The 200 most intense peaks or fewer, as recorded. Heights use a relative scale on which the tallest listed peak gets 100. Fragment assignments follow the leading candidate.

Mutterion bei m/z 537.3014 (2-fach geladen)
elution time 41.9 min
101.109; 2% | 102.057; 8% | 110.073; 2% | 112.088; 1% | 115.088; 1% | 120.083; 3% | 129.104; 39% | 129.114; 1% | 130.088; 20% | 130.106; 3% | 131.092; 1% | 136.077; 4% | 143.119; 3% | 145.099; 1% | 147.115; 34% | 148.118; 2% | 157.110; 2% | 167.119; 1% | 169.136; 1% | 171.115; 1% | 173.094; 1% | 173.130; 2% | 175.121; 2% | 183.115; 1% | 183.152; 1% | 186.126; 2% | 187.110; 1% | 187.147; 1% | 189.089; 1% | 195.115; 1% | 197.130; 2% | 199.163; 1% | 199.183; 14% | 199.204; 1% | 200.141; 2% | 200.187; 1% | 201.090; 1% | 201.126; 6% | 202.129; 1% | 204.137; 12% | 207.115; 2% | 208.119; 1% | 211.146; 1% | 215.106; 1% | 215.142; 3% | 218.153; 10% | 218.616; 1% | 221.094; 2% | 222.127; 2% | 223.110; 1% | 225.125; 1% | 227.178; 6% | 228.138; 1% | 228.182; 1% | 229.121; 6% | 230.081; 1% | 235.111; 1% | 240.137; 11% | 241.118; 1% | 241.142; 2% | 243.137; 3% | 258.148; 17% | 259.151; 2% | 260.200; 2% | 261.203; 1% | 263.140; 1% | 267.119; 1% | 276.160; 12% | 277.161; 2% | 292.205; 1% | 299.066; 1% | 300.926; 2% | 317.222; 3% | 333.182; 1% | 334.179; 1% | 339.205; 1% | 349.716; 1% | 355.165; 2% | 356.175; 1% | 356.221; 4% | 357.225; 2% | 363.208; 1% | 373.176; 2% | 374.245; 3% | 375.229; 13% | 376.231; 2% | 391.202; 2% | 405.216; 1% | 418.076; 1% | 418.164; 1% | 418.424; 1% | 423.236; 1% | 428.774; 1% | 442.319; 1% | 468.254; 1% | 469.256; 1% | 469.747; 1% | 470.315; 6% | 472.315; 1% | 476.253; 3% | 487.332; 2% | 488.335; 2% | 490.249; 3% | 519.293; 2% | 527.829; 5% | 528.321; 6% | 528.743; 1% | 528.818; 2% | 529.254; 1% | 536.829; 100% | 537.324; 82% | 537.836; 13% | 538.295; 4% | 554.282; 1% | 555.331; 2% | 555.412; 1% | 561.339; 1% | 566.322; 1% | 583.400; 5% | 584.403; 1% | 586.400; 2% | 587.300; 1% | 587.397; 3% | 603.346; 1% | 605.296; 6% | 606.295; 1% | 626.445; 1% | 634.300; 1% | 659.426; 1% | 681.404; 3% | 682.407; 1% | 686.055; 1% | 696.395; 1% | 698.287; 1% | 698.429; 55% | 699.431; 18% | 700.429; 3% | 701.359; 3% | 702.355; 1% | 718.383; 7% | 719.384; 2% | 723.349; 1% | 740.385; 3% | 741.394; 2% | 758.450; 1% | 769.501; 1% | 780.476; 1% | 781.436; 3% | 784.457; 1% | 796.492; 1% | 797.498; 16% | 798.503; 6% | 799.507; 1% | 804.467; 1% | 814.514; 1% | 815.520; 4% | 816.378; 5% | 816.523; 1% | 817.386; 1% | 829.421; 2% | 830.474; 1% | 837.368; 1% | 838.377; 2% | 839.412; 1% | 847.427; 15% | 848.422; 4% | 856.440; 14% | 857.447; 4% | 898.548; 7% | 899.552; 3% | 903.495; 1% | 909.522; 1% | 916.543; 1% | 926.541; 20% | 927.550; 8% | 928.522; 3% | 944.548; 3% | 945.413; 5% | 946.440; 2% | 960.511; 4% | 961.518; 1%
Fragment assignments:
847.427,y7
199.183,a2
102.057,immonium E
718.383,y6
605.296,y5
227.178,b2
960.511,y8
356.221,b3
701.359,y6-17
476.253,y4
175.121,y1
829.421,y7-18
357.225,b3+i
157.110,y1-18
719.384,y6+i
961.518,y8+i
228.182,b2+i
606.295,y5+i
129.114,immonium R
200.187,a2+i
405.216,y3
112.088,immonium R-17
Call: ILEIEAETR
Probability: 90%
Modified residues: none | Precursor error: +11.0 ppm | Matched intensity: 10% | Backbone bonds with an ion: 7 of 8 | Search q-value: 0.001
Apparently also in the isolation window: RLSIIDVEK [z=2] - y1 147.115, y2 276.160, y3 375.229, b4 470.315, b5 583.400, y5 603.346, b6 698.429, b7 797.498, y8 916.543, b8 926.541

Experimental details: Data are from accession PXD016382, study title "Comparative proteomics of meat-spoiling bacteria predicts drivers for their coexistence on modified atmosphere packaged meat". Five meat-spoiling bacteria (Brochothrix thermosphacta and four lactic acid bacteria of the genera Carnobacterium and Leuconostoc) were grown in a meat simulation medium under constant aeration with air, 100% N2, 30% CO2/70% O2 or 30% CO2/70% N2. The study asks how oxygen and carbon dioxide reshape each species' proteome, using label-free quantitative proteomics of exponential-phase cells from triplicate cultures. Experimental condition: material: bacterial cells; medium: meat simulation medium; time: exponential growth phase. The digest was prepared with trypsin. Recorded with HCD fragmentation (instrument: Q Exactive HF-X).